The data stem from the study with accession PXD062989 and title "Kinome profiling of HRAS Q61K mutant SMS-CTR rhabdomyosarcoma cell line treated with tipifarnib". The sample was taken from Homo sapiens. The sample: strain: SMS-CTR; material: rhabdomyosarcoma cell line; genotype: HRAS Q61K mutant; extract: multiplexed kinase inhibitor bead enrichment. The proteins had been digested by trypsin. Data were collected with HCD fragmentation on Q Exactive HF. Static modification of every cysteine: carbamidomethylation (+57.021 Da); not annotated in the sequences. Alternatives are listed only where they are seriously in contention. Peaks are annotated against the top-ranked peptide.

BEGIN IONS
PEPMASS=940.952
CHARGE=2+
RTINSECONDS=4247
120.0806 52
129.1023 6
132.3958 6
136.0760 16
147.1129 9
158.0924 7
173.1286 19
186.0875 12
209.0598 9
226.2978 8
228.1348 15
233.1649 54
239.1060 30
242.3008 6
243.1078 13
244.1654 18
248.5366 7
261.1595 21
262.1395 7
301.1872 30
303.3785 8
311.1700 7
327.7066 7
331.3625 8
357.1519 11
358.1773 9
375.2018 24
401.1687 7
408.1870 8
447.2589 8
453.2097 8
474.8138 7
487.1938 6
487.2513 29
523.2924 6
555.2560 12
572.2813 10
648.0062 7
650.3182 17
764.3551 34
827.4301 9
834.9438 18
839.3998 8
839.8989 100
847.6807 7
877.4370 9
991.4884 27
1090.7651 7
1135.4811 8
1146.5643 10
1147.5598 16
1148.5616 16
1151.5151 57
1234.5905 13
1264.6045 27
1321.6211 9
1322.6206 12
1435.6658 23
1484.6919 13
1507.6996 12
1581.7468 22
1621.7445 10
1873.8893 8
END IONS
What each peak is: 147.1129 (y1) | 244.1654 (y2) | 301.1872 (y3) | 487.2513 (y5) | 650.3182 (y6) | 764.3551 (y7) | 877.4370 (y8) | 991.4884 (y9) | 1151.5151 (y10) | 1264.6045 (y11) | 1435.6658 (y13) | 261.1595 (b2) | 375.2018 (b3) | 129.1023 (y1-18) | 358.1773 (b3-17) | 233.1649 (a2) | 158.0924 (int. NA-28) | 186.0875 (int. NA) | 228.1348 (int. LN) | 243.1078 (int. NAG) | 357.1519 (int. NAGN) | 120.0806 (imm F) | 136.0760 (imm Y)
Match: FLNAGNLCNLNYGEGPK
Probability correct: 99%
Elemental formula: C82H125N23O26S
From protein: Sorting and assembly machinery component 50 homolog (SAMM50, Q9Y512)
Location: 396-412
Taxon: Homo sapiens
Specificity: one end was not made by the enzyme